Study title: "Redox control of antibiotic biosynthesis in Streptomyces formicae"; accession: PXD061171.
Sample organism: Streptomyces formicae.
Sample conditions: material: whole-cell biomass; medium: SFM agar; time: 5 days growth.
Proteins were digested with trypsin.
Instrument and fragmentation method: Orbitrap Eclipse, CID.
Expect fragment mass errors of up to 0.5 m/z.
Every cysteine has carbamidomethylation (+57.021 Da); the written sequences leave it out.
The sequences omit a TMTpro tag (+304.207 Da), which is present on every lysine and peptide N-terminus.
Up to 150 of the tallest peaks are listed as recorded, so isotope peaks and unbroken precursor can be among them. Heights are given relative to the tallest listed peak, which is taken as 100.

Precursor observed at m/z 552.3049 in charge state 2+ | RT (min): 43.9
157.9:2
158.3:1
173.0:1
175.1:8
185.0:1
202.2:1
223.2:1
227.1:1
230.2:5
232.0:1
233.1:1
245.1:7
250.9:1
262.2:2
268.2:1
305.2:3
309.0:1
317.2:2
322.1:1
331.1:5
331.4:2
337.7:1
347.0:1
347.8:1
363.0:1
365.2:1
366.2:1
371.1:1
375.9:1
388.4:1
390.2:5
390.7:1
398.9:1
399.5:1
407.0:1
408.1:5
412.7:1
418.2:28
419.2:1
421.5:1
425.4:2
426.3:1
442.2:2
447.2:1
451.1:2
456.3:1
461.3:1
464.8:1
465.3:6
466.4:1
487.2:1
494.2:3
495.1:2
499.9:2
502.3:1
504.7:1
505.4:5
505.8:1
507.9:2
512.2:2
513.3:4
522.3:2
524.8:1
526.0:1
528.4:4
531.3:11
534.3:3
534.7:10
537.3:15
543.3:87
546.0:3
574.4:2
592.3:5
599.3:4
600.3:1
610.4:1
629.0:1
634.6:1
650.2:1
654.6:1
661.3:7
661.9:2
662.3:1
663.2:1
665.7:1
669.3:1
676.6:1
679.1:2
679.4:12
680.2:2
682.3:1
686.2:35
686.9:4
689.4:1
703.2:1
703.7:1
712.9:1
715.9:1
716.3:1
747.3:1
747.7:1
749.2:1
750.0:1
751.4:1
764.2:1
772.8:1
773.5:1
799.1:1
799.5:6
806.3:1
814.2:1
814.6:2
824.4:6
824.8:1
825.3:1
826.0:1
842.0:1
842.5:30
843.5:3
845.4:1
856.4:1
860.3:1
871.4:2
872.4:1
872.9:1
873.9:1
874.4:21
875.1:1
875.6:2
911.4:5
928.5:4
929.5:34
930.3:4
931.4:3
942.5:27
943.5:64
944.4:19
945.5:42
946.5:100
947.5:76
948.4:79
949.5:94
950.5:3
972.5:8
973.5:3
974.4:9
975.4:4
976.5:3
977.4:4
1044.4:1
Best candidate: LSSSYSR (99%)
Modified residues: only the fixed ones | Elemental formula: C41[13C]7H79N11[15N]2O16 | Mass error: +0.8 ppm | Bond coverage: 6 of 6 | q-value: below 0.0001 | Protein match: TerD domain-containing protein (KY5_5934c, A0A291QH69) | Residues: 85-91 | Species: Streptomyces formicae | Precursor neutral mass: 1102.595 Da | Residues the ladder does not order: none
Peak identities: y1 = 175.1, y2 = 262.2, y4 = 512.2, y5 = 599.3, y6 = 686.2, b1 = 418.2, b2 = 505.4, b3 = 592.3, b4 = 679.4, b5 = 842.5, b6 = 929.5, y2-NH3 = 245.1, y3-NH3 = 408.1, y4-H2O = 494.2, b4-H2O = 661.3, b5-H2O = 824.4, b6-H2O = 911.4, a1 = 390.2, precursor-H2O 2+ = 543.3, b1 isotope = 419.2, y5 isotope = 600.3, b4 isotope = 680.2, b5 isotope = 843.5, b6 isotope = 930.3